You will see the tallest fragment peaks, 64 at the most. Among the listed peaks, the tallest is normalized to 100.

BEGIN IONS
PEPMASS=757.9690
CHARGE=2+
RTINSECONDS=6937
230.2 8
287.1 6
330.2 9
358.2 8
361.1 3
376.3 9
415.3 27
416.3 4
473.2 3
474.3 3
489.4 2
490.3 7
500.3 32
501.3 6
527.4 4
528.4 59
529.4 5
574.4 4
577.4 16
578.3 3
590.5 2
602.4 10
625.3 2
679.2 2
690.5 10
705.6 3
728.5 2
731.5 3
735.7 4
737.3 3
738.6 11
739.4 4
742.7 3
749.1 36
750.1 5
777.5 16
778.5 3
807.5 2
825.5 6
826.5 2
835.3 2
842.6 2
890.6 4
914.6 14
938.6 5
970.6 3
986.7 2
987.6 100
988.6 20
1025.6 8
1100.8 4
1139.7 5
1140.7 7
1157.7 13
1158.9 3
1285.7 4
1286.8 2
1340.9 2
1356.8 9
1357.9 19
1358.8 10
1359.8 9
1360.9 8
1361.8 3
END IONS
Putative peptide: [+229.1629]-GAGLPLSLSNK[+229.1629], very high, 99%
Modifications: a TMT 6/10/11-plex tag on the N-terminus and a TMT 6/10/11-plex tag on K11
Calculated mass: 1513.9234 Da
Mass error: +0.0 ppm
Intensity explained: 73%
Bonds covered: 10 of 10
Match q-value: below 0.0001
From protein: Junctional cadherin 5-associated protein (JCAD, Q9P266)
Position in protein: 1029-1039
Stretches of unproven order: none
Assigned peaks: 987.6 y_7, 528.4 b_4, 749.1 prec-H2O^2+, 500.3 a_4, 415.3 b_3, 988.6 y_7 13C, 577.4 y_3, 777.5 y_5, 1157.7 y_9, 738.6 b_6, 690.5 y_4, 376.3 y_1, 330.2 a_2, 358.2 b_2, 1025.6 b_9, 1140.7 y_9-NH3, 490.3 y_2, 825.5 b_7, 287.1 b_1, 529.4 b_4 13C, 938.6 b_8, 416.3 b_3 13C, 1100.8 y_8, 739.4 b_6 13C, 890.6 y_6, 578.3 y_3 13C, 970.6 y_7-NH3, 473.2 y_2-NH3, 778.5 y_5 13C, 1158.9 y_9 13C, 826.5 b_7 13C, 807.5 b_7-H2O, 625.3 b_5

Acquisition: Source organism: Homo sapiens. Enzymatic digestion was performed using trypsin. Instrument: Orbitrap Fusion; fragmentation: CID. The fragment scans are low resolution (about ±0.5 m/z).